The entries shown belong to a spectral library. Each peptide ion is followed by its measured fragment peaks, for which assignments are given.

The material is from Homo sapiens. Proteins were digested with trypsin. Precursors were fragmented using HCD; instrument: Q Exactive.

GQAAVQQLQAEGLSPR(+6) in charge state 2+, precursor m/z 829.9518
• {101.072, 20} <imm Q>
• {129.067, 7}
• {143.082, 7} <int(AA)>
• {143.118, 8} <int(AV-CO)>
• {169.062, 10} <b2-NH3>
• {171.113, 7} <int(AV)>
• {181.140, 8} <y1>
• {186.088, 56} <b2>
• {197.129, 10}
• {214.119, 9}
• {214.155, 6} <int(QL-CO)>
• {228.135, 13} <int(VQ)>
• {240.099, 7} <b3-NH3>
• {240.134, 9}
• {242.150, 17} <int(QL)>
• {243.109, 6}
• {257.125, 82} <b3>
• {261.166, 8} <y2-NH3>
• {278.193, 26} <y2>
• {283.141, 10}
• {300.167, 6} <a4>
• {311.136, 14} <b4-NH3>
• {311.172, 7}
• {316.197, 9}
• {325.188, 10}
• {328.162, 48} <b4>
• {342.177, 18}
• {353.184, 7}
• {356.194, 11} <int(VQQ)>
• {365.227, 35} <y3>
• {370.210, 6} <int(QQL)>
• {382.210, 16}
• {399.236, 14} <a5>
• {410.205, 10} <b5-NH3>
• {427.229, 24} <b5>
• {439.191, 7}
• {496.213, 9}
• {535.331, 47} <y5>
• {538.260, 6} <b6-NH3>
• {555.290, 6} <b6>
• {607.837, 7} <y11-H2O++>
• {608.331, 9} <y11-NH3++>
• {664.370, 19} <y6>
• {735.414, 40} <y7>
• {761.842, 6}
• {796.431, 7} <b8>
• {845.447, 8}
• {846.435, 6} <y8-NH3>
• {863.470, 58} <y8>
• {976.553, 48} <y9>
• {1087.581, 15} <y10-NH3>
• {1096.558, 17}
• {1097.585, 6}
• {1104.611, 54} <y10>
• {1105.629, 26}
• {1209.679, 6}
• {1214.644, 5}
• {1215.645, 22} <y11-NH3>
• {1232.675, 100} <y11>
• {1266.491, 7}
• {1331.738, 41} <y12>
• {1332.721, 16}
• {1402.744, 19}
• {1473.778, 11}
Est. probability: 99%

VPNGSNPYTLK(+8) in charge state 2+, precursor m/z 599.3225
• {115.087, 10}
• {137.104, 18}
• {137.117, 24} <y1-H2O>
• {141.103, 33}
• {154.209, 7}
• {155.128, 36} <y1>
• {159.092, 16}
• {167.082, 9}
• {169.134, 24} <a2>
• {184.108, 13} <int(PN-CO)>
• {187.087, 14}
• {197.130, 20} <b2>
• {212.103, 34} <int(PN)>
• {235.492, 6}
• {243.140, 6}
• {268.214, 11} <y2>
• {268.981, 6}
• {269.124, 15} <int(PNG)>
• {272.176, 21}
• {300.170, 11}
• {329.178, 9}
• {344.161, 12} <int(PYT-H2O)>
• {362.172, 8} <int(PYT)>
• {369.261, 21} <y3>
• {468.780, 8}
• {470.199, 10} <int(PNGSN)>
• {477.567, 9}
• {481.270, 8}
• {540.783, 18} <y10-H2O++>
• {541.274, 27} <y10-NH3++>
• {549.788, 100} <y10++>
• {590.808, 9} <precursor-NH3++>
• {611.365, 10} <y5-H2O>
• {629.379, 40} <y5>
• {723.658, 7}
• {743.416, 13} <y6>
• {785.416, 19}
• {882.435, 13}
• {887.480, 42} <y8>
• {888.466, 21}
• {899.468, 36}
• {984.500, 10} <y9-NH3>
• {999.269, 10}
• {1001.520, 67} <y9>
• {1085.526, 12}
• {1098.544, 14}
Est. probability: 99%

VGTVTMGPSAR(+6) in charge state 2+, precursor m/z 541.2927
• {107.967, 8}
• {137.117, 7}
• {155.128, 17}
• {157.098, 13} <b2>
• {159.266, 6}
• {173.128, 21}
• {181.139, 12} <y1>
• {212.140, 11}
• {236.126, 7}
• {240.134, 40} <b3-H2O>
• {256.107, 8}
• {258.145, 21} <b3>
• {268.213, 12}
• {274.119, 9}
• {287.132, 7}
• {291.008, 7}
• {311.209, 17}
• {329.222, 7}
• {339.203, 12}
• {341.184, 9}
• {355.246, 14}
• {385.197, 7}
• {436.262, 28} <y4>
• {454.238, 9} <y9-H2O++>
• {476.257, 10} <y5-NH3>
• {488.196, 10}
• {493.283, 48} <y5>
• {495.477, 8}
• {510.214, 12}
• {575.469, 9}
• {624.324, 53} <y6>
• {725.371, 100} <y7>
• {824.441, 12} <y8>
• {982.503, 14} <y10>
• {983.493, 8}
Est. probability: 99%

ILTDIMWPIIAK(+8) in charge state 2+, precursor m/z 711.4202
• {101.071, 4}
• {115.087, 5}
• {120.081, 16}
• {134.994, 5}
• {136.076, 12}
• {137.104, 9}
• {137.117, 10} <y1-H2O>
• {155.127, 17} <y1>
• {159.092, 11} <imm W>
• {169.133, 4}
• {183.149, 9} <int(PI-CO)>
• {187.071, 16}
• {187.145, 5} <int(LT-CO)>
• {189.088, 7} <int(TD-CO)>
• {197.129, 8} <int(LT-H2O)>
• {199.181, 100} <a2>
• {201.124, 6}
• {211.145, 15} <int(PI)>
• {215.140, 10} <int(LT)>
• {217.082, 8} <int(TD)>
• {217.136, 9} <int(IM-CO)>
• {226.164, 18} <y2>
• {227.176, 55} <b2>
• {233.166, 6}
• {242.150, 7}
• {245.129, 7} <int(IM)>
• {252.180, 6}
• {284.162, 5}
• {300.156, 15}
• {312.156, 13} <int(LTD-H2O)>
• {318.127, 8} <int(MW)>
• {324.229, 19} <int(PII)>
• {328.222, 7} <b3>
• {330.166, 25} <int(LTD)>
• {339.249, 20} <y3>
• {369.177, 8}
• {395.270, 8}
• {397.226, 4} <int(WPI)>
• {415.255, 7} <a4>
• {425.242, 6} <b4-H2O>
• {443.252, 22} <b4>
• {461.208, 10} <int(TDIM)>
• {498.221, 15}
• {529.267, 4}
• {549.385, 80} <y5>
• {611.299, 7}
• {647.288, 7}
• {681.398, 6}
• {682.398, 32}
• {735.464, 49} <y6>
• {756.374, 6}
• {766.463, 5}
• {795.483, 19}
• {797.457, 5}
• {857.436, 5}
• {866.502, 35} <y7>
• {899.556, 4}
• {908.562, 9}
• {952.504, 5} <b8-H2O>
• {979.582, 11} <y8>
• {1094.604, 16} <y9>
• {1195.662, 49} <y10>
• {1205.640, 5}
• {1308.727, 5} <y11>
Est. probability: 99%

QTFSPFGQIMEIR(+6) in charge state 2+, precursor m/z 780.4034
• {101.071, 20} <a1>
• {110.072, 6}
• {120.081, 55} <imm F>
• {121.847, 4}
• {136.076, 12}
• {140.070, 11}
• {157.097, 7} <int(SP-CO)>
• {159.092, 6}
• {181.139, 14} <y1>
• {184.108, 15}
• {185.092, 15} <int(SP)>
• {185.166, 7}
• {194.092, 6}
• {202.119, 12} <a2>
• {207.112, 13} <int(FS-CO)>
• {212.104, 29} <b2-H2O>
• {213.088, 7} <b2-NH3>
• {213.160, 5}
• {217.098, 5} <int(FS-H2O)>
• {217.134, 13} <int(PF-CO)>
• {221.128, 4} <int(TF-CO)>
• {228.135, 5}
• {230.114, 25} <b2>
• {235.108, 5} <int(FS)>
• {245.128, 8} <int(PF)>
• {249.124, 4} <int(TF)>
• {294.224, 20} <y2>
• {314.149, 5} <int(FSP-H2O)>
• {332.159, 5} <int(FSP)>
• {341.162, 7}
• {342.145, 7}
• {359.171, 12} <b3-H2O>
• {360.157, 6} <b3-NH3>
• {377.183, 9} <b3>
• {419.197, 4}
• {423.265, 5} <y3>
• {428.193, 11}
• {429.180, 9}
• {430.208, 7} <int(PFGQ)>
• {446.202, 12} <b4-H2O>
• {447.190, 10} <b4-NH3>
• {548.799, 22} <y9++>
• {554.305, 10} <y4>
• {563.289, 4}
• {667.397, 13} <y5>
• {680.422, 5}
• {713.386, 6}
• {727.360, 4}
• {762.380, 4}
• {762.879, 5}
• {771.399, 34} <precursor-H2O++>
• {795.439, 7} <y6>
• {825.393, 5}
• {852.469, 38} <y7>
• {970.453, 6}
• {999.543, 18} <y8>
• {1000.531, 5}
• {1063.427, 5}
• {1064.436, 5}
• {1095.571, 4}
• {1096.593, 100} <y9>
• {1183.623, 42} <y10>
• {1330.693, 38} <y11>
• {1431.763, 4}
Est. probability: 99%